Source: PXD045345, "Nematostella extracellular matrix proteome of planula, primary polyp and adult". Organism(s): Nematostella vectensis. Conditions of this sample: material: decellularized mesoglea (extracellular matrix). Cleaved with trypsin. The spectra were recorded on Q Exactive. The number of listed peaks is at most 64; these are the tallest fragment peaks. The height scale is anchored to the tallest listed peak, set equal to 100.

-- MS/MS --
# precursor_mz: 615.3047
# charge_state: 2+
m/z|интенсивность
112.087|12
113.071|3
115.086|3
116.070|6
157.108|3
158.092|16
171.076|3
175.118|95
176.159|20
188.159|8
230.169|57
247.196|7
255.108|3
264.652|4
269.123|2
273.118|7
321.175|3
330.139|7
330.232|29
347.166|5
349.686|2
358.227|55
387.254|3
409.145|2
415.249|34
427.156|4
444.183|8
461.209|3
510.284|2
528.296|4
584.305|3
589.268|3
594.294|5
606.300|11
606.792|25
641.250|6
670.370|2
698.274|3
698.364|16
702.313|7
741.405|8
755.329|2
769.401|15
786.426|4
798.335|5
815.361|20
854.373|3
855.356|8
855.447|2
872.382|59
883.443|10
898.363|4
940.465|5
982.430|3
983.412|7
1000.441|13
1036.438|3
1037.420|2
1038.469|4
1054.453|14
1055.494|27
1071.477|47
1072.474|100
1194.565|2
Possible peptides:
1. [TMT6plex]-QGP[Oxidation]P[Oxidation]GANGDR - fairly confident
Precursor error: -4.1 ppm
Intensity explained: 67%
Backbone bonds with an ion: 9 of 9
Neutral mass: 1228.595 Da
Residues whose order the peaks leave open: none
Identified fragments: 112.087 is imm R-NH3, 157.108 is y_1-H2O, 158.092 is y_1-NH3, 171.076 is int. GP[Oxidation], 175.118 is y_1, 230.169 is cleaved tag, 273.118 is y_2-NH3, 330.139 is y_3-NH3, 330.232 is a_1, 347.166 is y_3, 358.227 is b_1, 387.254 is a_2, 415.249 is b_2, 444.183 is y_4-NH3, 461.209 is y_4, 510.284 is b_3-H2O, 528.296 is b_3, 589.268 is y_6, 606.300 is p-H2O++, 606.792 is p-NH3++, 670.370 is a_5, 698.364 is b_5, 702.313 is y_7, 741.405 is a_6, 769.401 is b_6, 798.335 is y_8-NH3, 815.361 is y_8, 854.373 is y_9-H2O, 855.356 is y_9-NH3, 855.447 is a_7, 872.382 is y_9, 883.443 is b_7, 940.465 is b_8, 1038.469 is b_9-NH3, 1055.494 is b_9